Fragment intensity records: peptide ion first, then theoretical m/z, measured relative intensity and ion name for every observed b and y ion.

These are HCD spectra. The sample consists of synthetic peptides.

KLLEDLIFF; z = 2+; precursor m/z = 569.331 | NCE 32
166.0863/84.0 (y1)
242.1863/2.0 (b2)
313.1547/91.0 (y2)
355.2704/9.0 (b3)
484.3130/8.0 (b4)
599.3399/23.0 (b5)
712.4240/72.0 (b6)
825.5081/100.0 (b7)
972.5764/25.0 (b8)

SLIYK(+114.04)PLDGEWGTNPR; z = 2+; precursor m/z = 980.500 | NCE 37
175.1190/4.0 (y1)
201.1234/27.0 (b2)
272.1717/10.0 (y2)
314.2074/12.0 (b3)
386.2146/3.0 (y3)
487.2623/2.0 (y4)
544.2838/6.0 (y5)
730.3631/17.0 (y6)
916.4272/48.0 (y8)
1031.4541/10.0 (y9)
1144.5382/8.0 (y10)
1241.5909/100.0 (y11)
1483.7288/7.0 (y12)
1646.7921/5.0 (y13)

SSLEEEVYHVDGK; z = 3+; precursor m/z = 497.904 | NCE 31
147.1128/11.8 (y1)
175.0713/65.8 (b2)
204.1343/98.7 (y2)
278.1479/6.6 (y5^2)
288.1554/5.3 (b3)
319.1612/40.8 (y3)
359.6796/14.5 (y6^2)
409.2138/11.8 (y7^2)
417.1980/2.6 (b4)
418.2296/43.4 (y4)
473.7351/15.8 (y8^2)
538.2563/54.0 (y9^2)
555.2885/73.7 (y5)
602.7776/79.0 (y10^2)
659.3197/55.3 (y11^2)
702.8357/13.2 (y12^2)
718.3519/100.0 (y6)
817.4203/48.7 (y7)
946.4629/46.0 (y8)
1075.5055/46.0 (y9)
1204.5481/18.4 (y10)